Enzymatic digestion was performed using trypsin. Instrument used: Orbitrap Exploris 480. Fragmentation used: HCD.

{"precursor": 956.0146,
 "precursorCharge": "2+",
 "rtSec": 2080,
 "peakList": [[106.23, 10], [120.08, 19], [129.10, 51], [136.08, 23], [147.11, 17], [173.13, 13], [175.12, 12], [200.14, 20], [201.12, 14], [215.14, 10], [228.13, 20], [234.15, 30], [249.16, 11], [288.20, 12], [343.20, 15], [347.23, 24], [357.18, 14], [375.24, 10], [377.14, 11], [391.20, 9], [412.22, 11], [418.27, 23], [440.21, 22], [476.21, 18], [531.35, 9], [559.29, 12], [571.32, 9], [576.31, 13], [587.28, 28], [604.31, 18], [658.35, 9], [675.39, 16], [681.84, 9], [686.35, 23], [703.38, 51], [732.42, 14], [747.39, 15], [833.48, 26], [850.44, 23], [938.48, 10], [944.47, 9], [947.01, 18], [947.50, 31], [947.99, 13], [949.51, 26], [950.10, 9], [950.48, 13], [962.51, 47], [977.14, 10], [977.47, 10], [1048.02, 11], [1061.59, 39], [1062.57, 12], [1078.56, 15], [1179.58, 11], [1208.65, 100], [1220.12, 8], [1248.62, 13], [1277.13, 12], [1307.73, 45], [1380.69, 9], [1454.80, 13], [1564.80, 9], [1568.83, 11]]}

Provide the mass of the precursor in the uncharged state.
Multiplying (m/z − 1.00728) by 2 gives a neutral mass of 1910.015 Da.

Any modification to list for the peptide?
No modifications to list.

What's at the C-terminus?
That is lysine (K).

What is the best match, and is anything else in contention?
#1 KVDNFVFVETSNLALSK (confident)

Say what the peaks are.
y11: 1208.65
b6: 703.38
y1-H2O: 129.10
y9: 962.51
y12: 1307.73
y10: 1061.59
p-NH3(2+): 947.50
y2: 234.15
b5-NH3: 587.28
b8: 949.51
y8: 833.48
y3: 347.23
b6-NH3: 686.35
b7: 850.44
y4: 418.27
b4-NH3: 440.21
internal NL-CO: 200.14
internal NL: 228.13
F immonium: 120.08
p-H2O(2+): 947.01
b5: 604.31
internal VDNF: 476.21
y1: 147.11
a6: 675.39
b9: 1078.56
b13(2+): 747.39
b3: 343.20
y7: 732.42
internal LS: 201.12
y13: 1454.80
a5: 576.31
b11-H2O: 1248.62
internal LS-CO: 173.13
internal DNF: 377.14
y14: 1568.83
b14: 1564.80
y5: 531.35
b12-H2O(2+): 681.84
b12: 1380.69